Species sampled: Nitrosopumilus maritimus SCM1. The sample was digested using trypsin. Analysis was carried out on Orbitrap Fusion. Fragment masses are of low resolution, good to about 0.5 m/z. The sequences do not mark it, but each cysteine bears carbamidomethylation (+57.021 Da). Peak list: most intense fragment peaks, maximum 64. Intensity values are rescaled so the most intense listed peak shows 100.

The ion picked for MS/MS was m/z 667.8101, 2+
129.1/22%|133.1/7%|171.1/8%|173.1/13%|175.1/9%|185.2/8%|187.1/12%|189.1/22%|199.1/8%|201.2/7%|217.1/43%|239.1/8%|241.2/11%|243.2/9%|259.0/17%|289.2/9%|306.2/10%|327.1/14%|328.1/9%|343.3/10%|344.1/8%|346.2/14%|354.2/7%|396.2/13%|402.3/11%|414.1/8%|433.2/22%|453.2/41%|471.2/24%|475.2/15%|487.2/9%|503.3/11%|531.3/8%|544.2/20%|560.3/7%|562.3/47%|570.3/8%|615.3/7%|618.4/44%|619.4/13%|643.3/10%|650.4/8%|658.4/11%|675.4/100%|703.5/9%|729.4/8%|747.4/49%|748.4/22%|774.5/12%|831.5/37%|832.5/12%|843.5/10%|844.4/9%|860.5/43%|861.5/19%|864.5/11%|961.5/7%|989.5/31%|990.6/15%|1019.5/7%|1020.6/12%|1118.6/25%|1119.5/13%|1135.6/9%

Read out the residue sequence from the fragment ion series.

Neutral precursor mass: 1333.606 Da, from m/z 667.8101 at charge 2+.

y-ion ladder, read starting at the C-terminus, from H2O plus a proton (19.018):
y1 175.1: +156.1 = R
y2 289.2: +114.1 = N
y3 402.3: +113.1 = L/I
y4 531.3: +129.0 = E
y5 618.4: +87.1 = S
y6 747.4: +129.0 = E
y7 860.5: +113.1 = L/I
y8 989.5: +129.0 = E
y9 1118.6: +129.1 = E
Gap between the last y ion and the whole peptide (MH+): 216.0 = maybe D + T, or E + S; order not shown

From the N-terminus, the b series, with one proton (1.007) as its origin:
b2 217.1: +216.1 = maybe D + T, or E + S; order not shown
b3 346.2: +129.1 = E
b4 475.2: +129.0 = E

The steps fix <gap 216.1>EELESELNR, where a mass stands for residues that they leave open. L stands for leucine or isoleucine, which have the same mass.

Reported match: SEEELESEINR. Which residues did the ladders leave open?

The gap of 216.1 is SE, calculated 216.075.
The peptide's calculated mass is 1333.600 Da.

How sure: 0.99
Ion assignments: 175.1 y1 | 289.2 y2 | 402.3 y3 | 531.3 y4 | 618.4 y5 | 747.4 y6 | 860.5 y7 | 989.5 y8 | 1118.6 y9 | 217.1 b2 | 346.2 b3 | 475.2 b4 | 729.4 y6-H2O | 843.5 y7-NH3 | 615.3 y10-H2O²⁺ | 199.1 b2-H2O | 570.3 b5-H2O | 189.1 a2 | 619.4 y5 M+1 | 748.4 y6 M+1 | 861.5 y7 M+1 | 990.6 y8 M+1 | 1119.5 y9 M+1